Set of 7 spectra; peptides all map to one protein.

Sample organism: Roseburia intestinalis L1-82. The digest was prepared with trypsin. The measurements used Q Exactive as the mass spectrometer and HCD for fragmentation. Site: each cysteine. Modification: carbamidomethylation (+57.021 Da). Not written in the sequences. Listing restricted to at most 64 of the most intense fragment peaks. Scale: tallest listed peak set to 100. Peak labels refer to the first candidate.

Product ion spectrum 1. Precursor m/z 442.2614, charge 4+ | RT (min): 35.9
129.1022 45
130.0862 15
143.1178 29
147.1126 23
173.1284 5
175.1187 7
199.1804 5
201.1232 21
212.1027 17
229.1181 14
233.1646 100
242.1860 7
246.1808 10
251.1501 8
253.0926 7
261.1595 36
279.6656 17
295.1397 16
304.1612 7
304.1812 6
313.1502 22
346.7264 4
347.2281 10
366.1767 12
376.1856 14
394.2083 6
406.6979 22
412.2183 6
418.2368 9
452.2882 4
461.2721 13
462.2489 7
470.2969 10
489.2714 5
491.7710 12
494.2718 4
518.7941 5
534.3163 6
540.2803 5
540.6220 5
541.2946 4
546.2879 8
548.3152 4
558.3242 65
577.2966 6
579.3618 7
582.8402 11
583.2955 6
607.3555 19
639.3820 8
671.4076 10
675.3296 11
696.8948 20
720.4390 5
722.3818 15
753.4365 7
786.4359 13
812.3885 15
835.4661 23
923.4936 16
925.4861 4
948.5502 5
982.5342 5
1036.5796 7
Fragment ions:
y1 +K: 147.1126
y2 +V: 246.1808
y3 +T: 347.2281
y4 +N: 461.2721
y5 +P: 558.3242
y5++: 279.6656
y6 +I: 671.4076
y7 +D: 786.4359
y8 +H: 923.4936
y8++: 462.2489
y9 +L: 1036.5796
y9++: 518.7941
y10++ +K: 582.8402
y11++ +L: 639.3820
y12++ +D: 696.8948
y13++ +L: 753.4365
b2 +IF: 261.1595
b4 +LD: 489.2714
b9++: 548.3152
y1-H2O: 129.1022
y1-NH3: 130.0862
y5-NH3: 541.2946
a2: 233.1646
internal TV-CO: 173.1284
internal TV: 201.1232
internal PN: 212.1027
internal LD: 229.1181
internal LK: 242.1860
internal LH: 251.1501
internal HD: 253.0926
internal PNT-H2O: 295.1397
internal PNT: 313.1502
internal LHD: 366.1767
internal FLD: 376.1856
internal PNTV: 412.2183
internal LDLK: 470.2969
internal KLHD: 494.2718
Assignment: IFLDLKLHDIPNTVK, probability 0.99

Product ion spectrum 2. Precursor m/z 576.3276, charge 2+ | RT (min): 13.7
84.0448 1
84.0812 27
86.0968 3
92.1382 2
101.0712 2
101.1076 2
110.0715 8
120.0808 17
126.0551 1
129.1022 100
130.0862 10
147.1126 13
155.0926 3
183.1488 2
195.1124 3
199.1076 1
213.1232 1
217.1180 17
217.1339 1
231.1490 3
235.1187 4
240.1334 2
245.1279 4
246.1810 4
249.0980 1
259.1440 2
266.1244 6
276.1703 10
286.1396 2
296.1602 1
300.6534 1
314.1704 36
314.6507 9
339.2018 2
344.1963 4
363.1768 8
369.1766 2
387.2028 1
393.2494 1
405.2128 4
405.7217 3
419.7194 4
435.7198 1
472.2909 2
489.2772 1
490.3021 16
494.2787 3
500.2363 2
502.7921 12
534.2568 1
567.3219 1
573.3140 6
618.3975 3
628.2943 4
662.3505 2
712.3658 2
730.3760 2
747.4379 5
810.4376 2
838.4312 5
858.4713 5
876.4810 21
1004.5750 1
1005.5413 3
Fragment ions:
y1 +K: 147.1126
y2 +V: 246.1810
y3 +F: 393.2494
y4 +P: 490.3021
y5 +K: 618.3975
y6 +E: 747.4379
y7 +E: 876.4810
y8 +K: 1004.5750
y8++: 502.7921
b2 +FK: 276.1703
b3 +E: 405.2128
b4 +E: 534.2568
b5 +K: 662.3505
b8 +PFV: 1005.5413
y1-H2O: 129.1022
y1-NH3: 130.0862
y4-H2O: 472.2909
y7-H2O: 858.4713
y8-NH3++: 494.2787
b2-NH3: 259.1440
b3-H2O: 387.2028
parent-H2O++: 567.3219
internal PFV: 344.1963
immonium E-H2O: 84.0448
immonium K-NH3: 84.0812
immonium K: 101.1076
immonium F: 120.0808
Assignment: FKEEKPFVK, probability 0.99

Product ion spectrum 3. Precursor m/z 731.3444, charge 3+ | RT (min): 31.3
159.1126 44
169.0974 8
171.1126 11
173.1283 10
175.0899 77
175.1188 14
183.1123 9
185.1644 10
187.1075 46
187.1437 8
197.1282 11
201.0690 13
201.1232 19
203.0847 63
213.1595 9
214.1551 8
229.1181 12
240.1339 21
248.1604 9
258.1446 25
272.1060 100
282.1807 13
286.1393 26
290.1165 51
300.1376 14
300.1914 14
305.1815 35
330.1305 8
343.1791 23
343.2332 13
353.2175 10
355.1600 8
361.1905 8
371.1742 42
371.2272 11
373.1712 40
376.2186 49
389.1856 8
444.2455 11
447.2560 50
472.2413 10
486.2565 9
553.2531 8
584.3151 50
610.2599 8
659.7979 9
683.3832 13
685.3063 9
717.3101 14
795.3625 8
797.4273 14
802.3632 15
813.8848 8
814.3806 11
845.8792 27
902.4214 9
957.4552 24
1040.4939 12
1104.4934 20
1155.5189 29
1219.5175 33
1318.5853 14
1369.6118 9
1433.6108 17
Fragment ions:
y2 +TK: 248.1604
y3 +G: 305.1815
y4 +A: 376.2186
y5 +A: 447.2560
y6 +H: 584.3151
y7 +V: 683.3832
y8 +N: 797.4273
y9 +C: 957.4552
y10 +M(ox): 1104.4934
y11 +D: 1219.5175
y11++: 610.2599
y12 +V: 1318.5853
y12++: 659.7979
y13 +D: 1433.6108
y13++: 717.3101
y15++ +GL: 802.3632
y16++ +S: 845.8792
y17++ +L: 902.4214
b2 +AM: 203.0847
b3 +S: 290.1165
b4 +V: 389.1856
y10-CH4SO: 1040.4939
y11-CH4SO: 1155.5189
y13-CH4SO: 1369.6118
y13-CH4SO++: 685.3063
y16-CH4SO++: 813.8848
b3-H2O: 272.1060
b4-H2O: 371.1742
a2: 175.0899
a4: 361.1905
internal SV-CO: 159.1126
internal SV-H2O: 169.0974
internal GL: 171.1126
internal LS-CO: 173.1283
internal LS-H2O: 183.1123
internal VL-CO: 185.1644
internal SV: 187.1075
internal LS: 201.1232
internal VL: 213.1595
internal LD: 229.1181
internal LSG-H2O: 240.1339
internal LSG: 258.1446
internal SVL-H2O: 282.1807
internal GLD: 286.1393
internal SVL: 300.1914
internal DVD: 330.1305
internal LSGL: 371.2272
internal SGLD: 373.1712
y16-CH4SO++ iso1: 814.3806
Assignment: AMSVLSGLDVDM(ox)CNVHAAGTK, probability 0.99

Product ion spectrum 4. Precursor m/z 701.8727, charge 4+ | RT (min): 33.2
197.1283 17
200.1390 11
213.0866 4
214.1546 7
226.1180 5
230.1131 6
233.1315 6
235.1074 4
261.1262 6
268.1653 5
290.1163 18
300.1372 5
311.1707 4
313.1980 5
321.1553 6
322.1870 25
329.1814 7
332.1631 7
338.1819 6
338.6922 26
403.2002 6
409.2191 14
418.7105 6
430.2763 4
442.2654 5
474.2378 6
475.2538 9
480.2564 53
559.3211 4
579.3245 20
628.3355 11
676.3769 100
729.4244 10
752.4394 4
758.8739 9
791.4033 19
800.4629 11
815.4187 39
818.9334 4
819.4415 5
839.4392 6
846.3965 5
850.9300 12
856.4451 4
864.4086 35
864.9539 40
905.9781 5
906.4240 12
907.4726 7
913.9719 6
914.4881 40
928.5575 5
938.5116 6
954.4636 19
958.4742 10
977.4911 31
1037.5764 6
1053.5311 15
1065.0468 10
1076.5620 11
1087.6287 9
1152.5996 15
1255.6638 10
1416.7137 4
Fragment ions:
y2 +YR: 338.1819
y3 +A: 409.2191
y4 +A: 480.2564
y5 +V: 579.3245
y6 +P: 676.3769
y6++: 338.6922
y7 +D: 791.4033
y8 +D: 906.4240
y13: 1416.7137
y15++ +GR: 815.4187
y16++ +V: 864.9539
b2 +AK: 200.1390
b3 +E: 329.1814
b4 +L: 442.2654
b8: 864.4086
b9 +I: 977.4911
b10 +V: 1076.5620
b20++: 1065.0468
y2-NH3: 321.1553
y16-NH3++: 856.4451
b3-H2O: 311.1707
b8-H2O: 846.3965
internal PV: 197.1283
internal DP: 213.0866
internal TQ: 230.1131
internal AY: 235.1074
internal PVA: 268.1653
internal VGR: 313.1980
Assignment: AKELGSDYIVVGRPITQADDPVAAYR, probability 0.99
Likely also present: AAM(ox)LAIM(ox)NPDDKAGLEAALR (3+, m/z 701.69): b3 290.1163, b4 403.2002, y4 430.2763, b5 474.2378, y5 559.3211, y7 729.4244, y8 800.4629, y9 928.5575, y12 1255.6638

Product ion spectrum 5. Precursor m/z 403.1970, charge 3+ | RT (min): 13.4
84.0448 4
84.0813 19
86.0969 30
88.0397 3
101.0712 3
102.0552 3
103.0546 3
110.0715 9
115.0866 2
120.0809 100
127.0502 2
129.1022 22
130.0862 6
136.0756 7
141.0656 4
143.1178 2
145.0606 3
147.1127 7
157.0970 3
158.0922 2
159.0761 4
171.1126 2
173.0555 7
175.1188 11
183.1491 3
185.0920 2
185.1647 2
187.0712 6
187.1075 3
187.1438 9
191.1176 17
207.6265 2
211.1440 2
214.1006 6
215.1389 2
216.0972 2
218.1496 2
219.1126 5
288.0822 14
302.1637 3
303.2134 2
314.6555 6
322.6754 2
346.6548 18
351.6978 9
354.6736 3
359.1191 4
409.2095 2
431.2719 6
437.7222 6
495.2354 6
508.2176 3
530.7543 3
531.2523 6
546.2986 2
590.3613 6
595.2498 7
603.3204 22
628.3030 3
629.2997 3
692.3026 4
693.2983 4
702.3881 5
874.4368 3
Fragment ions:
y1 +R: 175.1188
y2 +K: 303.2134
y3 +Q: 431.2719
y4 +D: 546.2986
y5 +G: 603.3204
y5++: 302.1637
y6 +V: 702.3881
y6++: 351.6978
y7++ +D: 409.2095
y8 +G: 874.4368
y8++: 437.7222
y9++ +D: 495.2354
y10++ +A: 530.7543
b2 +FA: 219.1126
y1-NH3: 158.0922
y3-NH3++: 207.6265
a2: 191.1176
internal VG-CO: 129.1022
internal DG-CO: 145.0606
internal VG: 157.0970
internal AD-CO: 159.0761
internal DG: 173.0555
internal AD: 187.0712
internal DGD: 288.0822
internal ADGD: 359.1191
immonium Q-NH3: 84.0448
immonium K-NH3: 84.0813
immonium D: 88.0397
immonium Q: 101.0712
immonium F: 120.0809
Assignment: FADGDVGDQKR, probability 0.99

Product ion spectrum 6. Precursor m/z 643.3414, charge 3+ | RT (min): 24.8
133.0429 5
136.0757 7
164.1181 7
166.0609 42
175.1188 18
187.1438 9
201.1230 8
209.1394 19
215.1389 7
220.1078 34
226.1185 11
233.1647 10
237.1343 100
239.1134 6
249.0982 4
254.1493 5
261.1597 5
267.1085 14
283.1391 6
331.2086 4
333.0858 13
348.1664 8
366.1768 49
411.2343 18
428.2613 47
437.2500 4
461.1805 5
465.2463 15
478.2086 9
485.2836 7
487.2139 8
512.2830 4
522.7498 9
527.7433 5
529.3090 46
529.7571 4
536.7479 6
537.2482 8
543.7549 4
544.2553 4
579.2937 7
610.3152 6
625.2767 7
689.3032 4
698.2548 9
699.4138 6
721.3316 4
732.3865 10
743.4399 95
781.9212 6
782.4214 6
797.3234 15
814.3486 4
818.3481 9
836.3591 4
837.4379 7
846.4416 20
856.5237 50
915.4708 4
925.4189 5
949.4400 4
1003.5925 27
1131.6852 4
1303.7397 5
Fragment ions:
y1 +R: 175.1188
y3 +GV: 331.2086
y4 +P: 428.2613
y5 +T: 529.3090
y7 +TI: 743.4399
y8 +L: 856.5237
y9 +F: 1003.5925
y10 +K: 1131.6852
y12 +GD: 1303.7397
y13++ +C: 732.3865
y14++ +V: 781.9212
y15++ +E: 846.4416
y16+++ +H: 610.3152
b2 +VH: 237.1343
b3 +E: 366.1768
b4 +V: 465.2463
b5 +C: 625.2767
b7 +GD: 797.3234
b8 +K: 925.4189
b9++ +F: 536.7479
y4-NH3: 411.2343
y5-NH3: 512.2830
y15-H2O++: 837.4379
b3-H2O: 348.1664
b9-H2O++: 527.7433
a2: 209.1394
a4: 437.2500
internal LT-CO: 187.1438
internal LT: 215.1389
internal FL-CO: 233.1647
internal HE-CO: 239.1134
internal HE-H2O: 249.0982
internal PGV: 254.1493
internal FL: 261.1597
internal HE: 267.1085
internal CGD: 333.0858
internal CGDK: 461.1805
immonium C(cam): 133.0429
b9++ iso1: 537.2482
y14++ iso1: 782.4214
Assignment: VHEVCGDKFLTITPGVR, probability 0.99

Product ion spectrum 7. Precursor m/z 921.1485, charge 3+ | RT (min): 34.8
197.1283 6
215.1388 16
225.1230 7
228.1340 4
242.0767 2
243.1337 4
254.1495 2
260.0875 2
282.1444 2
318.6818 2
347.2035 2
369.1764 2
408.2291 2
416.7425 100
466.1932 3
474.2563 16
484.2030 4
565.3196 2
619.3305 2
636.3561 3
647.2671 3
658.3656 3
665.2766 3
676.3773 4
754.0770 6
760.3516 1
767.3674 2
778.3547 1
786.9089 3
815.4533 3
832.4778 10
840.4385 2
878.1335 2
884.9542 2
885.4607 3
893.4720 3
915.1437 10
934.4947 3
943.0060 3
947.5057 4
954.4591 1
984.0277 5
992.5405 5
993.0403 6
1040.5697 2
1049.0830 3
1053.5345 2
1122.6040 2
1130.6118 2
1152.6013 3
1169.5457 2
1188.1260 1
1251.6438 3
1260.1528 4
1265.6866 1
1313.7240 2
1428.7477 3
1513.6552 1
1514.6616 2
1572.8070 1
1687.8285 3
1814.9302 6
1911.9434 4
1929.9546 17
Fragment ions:
y4: 565.3196
y5 +A: 636.3561
y5++: 318.6818
y7 +PV: 832.4778
y7++: 416.7425
y8 +D: 947.5057
y8++: 474.2563
y14: 1572.8070
y14++: 786.9089
y16++ +GR: 893.4720
y17++ +V: 943.0060
y18++ +V: 992.5405
y19++ +I: 1049.0830
y20++ +Y: 1130.6118
y21++ +D: 1188.1260
y23++ +GS: 1260.1528
y23+++: 840.4385
y24+++ +L: 878.1335
b2 +EL: 243.1337
b6: 665.2766
b7 +I: 778.3547
b17: 1814.9302
b18 +D: 1929.9546
y5-NH3: 619.3305
y7-NH3: 815.4533
y7-NH3++: 408.2291
y16-NH3++: 884.9542
y17-NH3++: 934.4947
y18-NH3++: 984.0277
y19-NH3++: 1040.5697
y23-NH3++: 1251.6438
b2-H2O: 225.1230
b3-H2O: 282.1444
b4-H2O: 369.1764
b5-H2O: 484.2030
b6-H2O: 647.2671
b7-H2O: 760.3516
b18-H2O: 1911.9434
a2: 215.1388
parent-H2O+++: 915.1437
internal PV: 197.1283
internal GSD-H2O: 242.0767
internal GSD: 260.0875
internal PVAAYR: 658.3656
y16-NH3++ iso1: 885.4607
y18++ iso1: 993.0403
Assignment: ELGSDYIVVGRPITQADDPVAAYRR, probability 0.99

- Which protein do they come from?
  Orotidine 5'-phosphate decarboxylase (pyrF, C7GD17).

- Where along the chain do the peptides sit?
  FKEEKPFVK (24-32), IFLDLKLHDIPNTVK (56-70), AMSVLSGLDVDMCNVHAAGTK (72-92), VHEVCGDKFLTITPGVR (165-181), FADGDVGDQKR (182-192), AKELGSDYIVVGRPITQADDPVAAYR (199-224), ELGSDYIVVGRPITQADDPVAAYRR (201-225).

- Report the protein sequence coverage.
  43% of the sequence (100 out of 232 residues).